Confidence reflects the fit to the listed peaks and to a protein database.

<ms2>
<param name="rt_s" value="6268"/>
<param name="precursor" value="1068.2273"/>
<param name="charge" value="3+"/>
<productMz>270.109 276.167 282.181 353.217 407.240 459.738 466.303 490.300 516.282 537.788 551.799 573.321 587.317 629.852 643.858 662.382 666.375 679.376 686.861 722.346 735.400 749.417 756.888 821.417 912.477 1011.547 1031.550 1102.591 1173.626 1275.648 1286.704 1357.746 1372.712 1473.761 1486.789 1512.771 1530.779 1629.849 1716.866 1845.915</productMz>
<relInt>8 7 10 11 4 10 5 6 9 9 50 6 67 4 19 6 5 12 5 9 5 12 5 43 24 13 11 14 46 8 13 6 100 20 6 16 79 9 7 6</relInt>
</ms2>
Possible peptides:
1. GVLHAEDVPLAAIAESVGTPTYVYSTATLTR: 99%
Calculated monoisotopic mass: 3201.6558 Da
Matched intensity: 95%
Bond coverage: 21 of 30
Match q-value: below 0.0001
Source protein: Diaminopimelate decarboxylase (lysA, Q1CZV7)
Protein positions: 9-39
Order not fixed by the main ion series: G1-H4, A5-D7, T21-Y22, T26-A27, T28-L29, T30-R31
Fragment annotation: [(1372.712, "y12+"), (1530.779, "y14+"), (587.317, "b12++"), (551.799, "b11++"), (1173.626, "b12+"), (821.417, "b8+"), (912.477, "y8+"), (1473.761, "y13+"), (643.858, "b13++"), (1512.771, "y14-H2O+"), (1102.591, "b11+"), (1286.704, "b13+"), (1011.547, "y9+"), (679.376, "b14++"), (749.417, "y7+"), (1031.550, "b10+"), (353.217, "PLAA internal"), (282.181, "PLA internal"), (459.738, "b9++"), (722.346, "b7+"), (516.282, "b10++"), (1629.849, "y15+"), (1275.648, "y11+"), (1716.866, "y16+"), (276.167, "y2+"), (1486.789, "b15+"), (490.300, "y4+"), (1357.746, "b14+"), (662.382, "y6+"), (1845.915, "y17+"), (686.861, "y12++"), (756.888, "y14-H2O++"), (466.303, "PLAAI internal"), (407.240, "b4+")]

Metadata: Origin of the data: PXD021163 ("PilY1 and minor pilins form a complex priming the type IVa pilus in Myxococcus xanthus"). The specimen is from Myxococcus xanthus DK 1622. Conditions of this sample: strain: DK1622 derivative. The digesting enzyme was trypsin. The spectra were recorded on Q Exactive.